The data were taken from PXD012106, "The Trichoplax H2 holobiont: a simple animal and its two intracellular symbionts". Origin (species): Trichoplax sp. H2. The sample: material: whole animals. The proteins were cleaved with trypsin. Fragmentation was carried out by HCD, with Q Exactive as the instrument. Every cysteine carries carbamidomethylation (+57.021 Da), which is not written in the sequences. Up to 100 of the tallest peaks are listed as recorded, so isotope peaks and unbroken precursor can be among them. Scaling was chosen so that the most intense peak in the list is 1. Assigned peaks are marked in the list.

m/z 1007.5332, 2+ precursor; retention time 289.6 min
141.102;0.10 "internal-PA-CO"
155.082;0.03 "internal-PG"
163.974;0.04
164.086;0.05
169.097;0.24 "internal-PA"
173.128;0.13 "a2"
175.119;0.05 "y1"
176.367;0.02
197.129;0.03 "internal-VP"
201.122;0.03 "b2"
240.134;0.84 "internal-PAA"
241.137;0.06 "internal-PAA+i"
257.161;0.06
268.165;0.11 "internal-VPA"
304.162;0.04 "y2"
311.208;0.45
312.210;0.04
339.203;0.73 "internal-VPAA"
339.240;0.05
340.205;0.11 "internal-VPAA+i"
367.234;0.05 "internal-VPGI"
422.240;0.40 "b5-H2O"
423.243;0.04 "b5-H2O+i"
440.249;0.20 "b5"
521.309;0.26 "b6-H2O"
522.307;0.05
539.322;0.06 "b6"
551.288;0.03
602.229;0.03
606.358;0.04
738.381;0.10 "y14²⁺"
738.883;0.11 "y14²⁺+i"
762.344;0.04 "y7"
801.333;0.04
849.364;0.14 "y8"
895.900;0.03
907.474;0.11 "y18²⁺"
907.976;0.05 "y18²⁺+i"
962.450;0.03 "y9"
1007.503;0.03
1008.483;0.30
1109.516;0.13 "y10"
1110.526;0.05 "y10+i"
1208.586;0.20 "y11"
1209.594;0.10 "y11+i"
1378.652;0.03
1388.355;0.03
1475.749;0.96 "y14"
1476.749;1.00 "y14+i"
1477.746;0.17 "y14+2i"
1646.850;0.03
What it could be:
1. TVPAAVPGIVFLSGGQSEER	0.99
Mass error: -0.6 ppm
Matched intensity: 83%
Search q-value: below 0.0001
Protein: Fructose-bisphosphate aldolase (TRIADDRAFT_38271, B3S803)
Position in protein: 257-276
Measured neutral mass: 2013.052 Da
Residues the ladder does not order: T1-V2, P3-A5, P7-I9, G14-E18